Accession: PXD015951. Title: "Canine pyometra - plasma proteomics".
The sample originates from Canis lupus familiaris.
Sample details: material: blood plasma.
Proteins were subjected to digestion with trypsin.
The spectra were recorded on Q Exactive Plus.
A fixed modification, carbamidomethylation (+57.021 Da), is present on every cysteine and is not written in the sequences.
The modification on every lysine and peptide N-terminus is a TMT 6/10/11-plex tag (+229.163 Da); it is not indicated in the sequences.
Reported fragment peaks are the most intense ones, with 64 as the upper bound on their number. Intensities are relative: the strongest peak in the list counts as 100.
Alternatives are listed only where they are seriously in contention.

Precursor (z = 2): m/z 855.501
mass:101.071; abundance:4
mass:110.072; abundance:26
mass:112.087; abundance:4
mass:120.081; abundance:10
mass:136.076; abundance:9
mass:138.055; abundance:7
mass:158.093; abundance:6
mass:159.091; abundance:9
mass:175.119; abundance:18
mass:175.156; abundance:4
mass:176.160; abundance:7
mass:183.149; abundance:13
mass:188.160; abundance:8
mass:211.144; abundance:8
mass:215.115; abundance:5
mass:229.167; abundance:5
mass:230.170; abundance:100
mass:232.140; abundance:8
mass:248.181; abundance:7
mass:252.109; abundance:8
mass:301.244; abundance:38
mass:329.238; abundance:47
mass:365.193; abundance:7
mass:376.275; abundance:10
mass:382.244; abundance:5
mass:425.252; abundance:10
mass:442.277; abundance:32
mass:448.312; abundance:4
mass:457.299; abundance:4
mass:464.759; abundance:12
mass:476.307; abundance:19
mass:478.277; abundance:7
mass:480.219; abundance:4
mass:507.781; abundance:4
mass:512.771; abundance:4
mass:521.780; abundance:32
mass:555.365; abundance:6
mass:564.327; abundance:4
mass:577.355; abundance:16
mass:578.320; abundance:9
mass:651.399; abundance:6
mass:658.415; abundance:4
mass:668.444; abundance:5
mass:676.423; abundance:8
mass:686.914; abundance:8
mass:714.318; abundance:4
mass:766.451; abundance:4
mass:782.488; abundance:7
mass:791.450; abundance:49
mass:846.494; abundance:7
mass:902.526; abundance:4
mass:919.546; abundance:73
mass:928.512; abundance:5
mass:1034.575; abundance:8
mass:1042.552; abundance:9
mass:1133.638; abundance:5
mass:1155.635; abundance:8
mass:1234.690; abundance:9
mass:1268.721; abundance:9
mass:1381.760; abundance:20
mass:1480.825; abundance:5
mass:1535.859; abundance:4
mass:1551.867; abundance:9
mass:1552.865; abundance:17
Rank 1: VFTVDHNLLPIGR (firm)
Modified residues: only the fixed ones
Molecular formula: C76[13C]4H129N20[15N]O20
Theoretical neutral mass: 1708.9827 Da
Intensity explained: 82%
Backbone bonds with an ion: 11 of 12
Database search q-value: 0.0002
Protein: Complement C3 (C3, A0A8C0NYP3)
Protein positions: 198-210
Observed mass: 1708.987 Da
Fragment annotation:
- 110.072: imm(H)
- 112.087: imm(R-17)
- 120.081: imm(F)
- 158.093: y1-17
- 175.119: y1
- 183.149: internal LP-28
- 211.144: internal LP
- 215.115: y2-17
- 230.170: whole tag
- 232.140: y2
- 252.109: internal HN
- 301.244: a1
- 329.238: b1
- 365.193: internal HNL
- 425.252: y4-17
- 442.277: y4
- 448.312: a2
- 464.759: b6(2+)
- 476.307: b2
- 478.277: internal HNLL
- 480.219: internal DHNL
- 512.771: b7-18(2+)
- 521.780: b7(2+)
- 555.365: y5
- 577.355: b3
- 578.320: b8(2+)
- 658.415: b4-18
- 668.444: y6
- 676.423: b4
- 782.488: y7
- 791.450: b5
- 846.494: prec-18(2+)
- 902.526: y8-17
- 919.546: y8
- 928.512: b6
- 1034.575: y9
- 1042.552: b7
- 1133.638: y10
- 1155.635: b8
- 1234.690: y11
- 1268.721: b9
- 1381.760: y12